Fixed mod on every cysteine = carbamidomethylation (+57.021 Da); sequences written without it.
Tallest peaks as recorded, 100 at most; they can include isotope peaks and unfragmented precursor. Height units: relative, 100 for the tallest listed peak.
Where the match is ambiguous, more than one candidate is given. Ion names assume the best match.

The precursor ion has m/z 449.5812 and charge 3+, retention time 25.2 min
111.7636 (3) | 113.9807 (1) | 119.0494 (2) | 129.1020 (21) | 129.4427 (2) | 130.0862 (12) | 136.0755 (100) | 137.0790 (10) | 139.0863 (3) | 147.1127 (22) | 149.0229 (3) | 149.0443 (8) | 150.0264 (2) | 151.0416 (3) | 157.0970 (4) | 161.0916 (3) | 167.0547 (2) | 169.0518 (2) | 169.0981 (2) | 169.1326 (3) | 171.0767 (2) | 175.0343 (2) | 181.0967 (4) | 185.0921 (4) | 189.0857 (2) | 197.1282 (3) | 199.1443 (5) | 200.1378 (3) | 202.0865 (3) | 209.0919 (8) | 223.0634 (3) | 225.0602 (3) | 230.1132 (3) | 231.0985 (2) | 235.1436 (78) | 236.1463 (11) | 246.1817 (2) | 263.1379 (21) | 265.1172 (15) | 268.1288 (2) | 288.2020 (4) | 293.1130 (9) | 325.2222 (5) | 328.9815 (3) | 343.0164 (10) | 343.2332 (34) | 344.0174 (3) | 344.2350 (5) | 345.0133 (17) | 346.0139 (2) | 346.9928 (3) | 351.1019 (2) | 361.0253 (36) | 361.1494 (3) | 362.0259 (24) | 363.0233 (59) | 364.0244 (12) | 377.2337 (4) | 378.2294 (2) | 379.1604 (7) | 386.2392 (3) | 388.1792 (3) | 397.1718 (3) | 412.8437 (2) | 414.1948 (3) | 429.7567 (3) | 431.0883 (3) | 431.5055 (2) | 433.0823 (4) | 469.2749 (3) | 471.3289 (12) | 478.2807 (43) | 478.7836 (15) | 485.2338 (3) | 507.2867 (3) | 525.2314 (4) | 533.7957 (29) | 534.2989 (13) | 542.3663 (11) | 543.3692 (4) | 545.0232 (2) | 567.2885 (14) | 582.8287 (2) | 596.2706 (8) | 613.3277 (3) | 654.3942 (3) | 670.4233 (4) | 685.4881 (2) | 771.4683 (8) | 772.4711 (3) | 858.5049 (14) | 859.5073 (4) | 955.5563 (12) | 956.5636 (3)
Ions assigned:
| m/z | ion |
|---|---|
| 147.1127 | y1 +K |
| 246.1817 | y2 +V |
| 343.2332 | y3 +P |
| 471.3289 | y4 +K |
| 542.3663 | y5 +A |
| 670.4233 | y6 +Q |
| 771.4683 | y7 +T |
| 386.2392 | y7 2+ |
| 858.5049 | y8 +S |
| 429.7567 | y8 2+ |
| 955.5563 | y9 +P |
| 478.2807 | y9 2+ |
| 263.1379 | b2 +VY |
| 129.1020 | y1-H2O |
| 130.0862 | y1-NH3 |
| 325.2222 | y3-H2O |
| 377.2337 | y7-H2O 2+ |
| 469.2749 | y9-H2O 2+ |
| 533.7957 | y10-H2O 2+ |
| 235.1436 | a2 |
| 157.0970 | int PS-CO |
| 161.0916 | int ST-CO |
| 169.1326 | int PV-CO |
| 171.0767 | int ST-H2O |
| 185.0921 | int PS |
| 189.0857 | int ST |
| 197.1282 | int PV |
| 200.1378 | int AK |
| 230.1132 | int TQ |
| 265.1172 | int YE-CO |
| 293.1130 | int YE |
| 388.1792 | int STQA |
| 414.1948 | int PSTQ |
| 485.2338 | int PSTQA |
| 613.3277 | int PSTQAK |
| 136.0755 | imm. Y |
| 137.0790 | imm. Y iso1 |
| 236.1463 | a2 iso1 |
| 344.2350 | y3 iso1 |
| 478.7836 | y9 2+ iso1 |
| 534.2989 | y10-H2O 2+ iso1 |
| 543.3692 | y5 iso1 |
| 772.4711 | y7 iso1 |
| 859.5073 | y8 iso1 |
| 956.5636 | y9 iso1 |
Ranking:
1. VYEPSTQAKPVK - very high
PTMs: none | Chemical formula: C61H99N15O19 | Calculated mass: 1345.7242 Da | Precursor mass error: -1.8 ppm | Explained intensity: 65% | Protein: RWD domain-containing protein 2A (RWDD2A, Q9UIY3) | Residues: 141-152 | Taxon: Homo sapiens | Measured neutral mass: 1345.722 Da

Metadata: This sample is of Homo sapiens origin. Frag. method: HCD.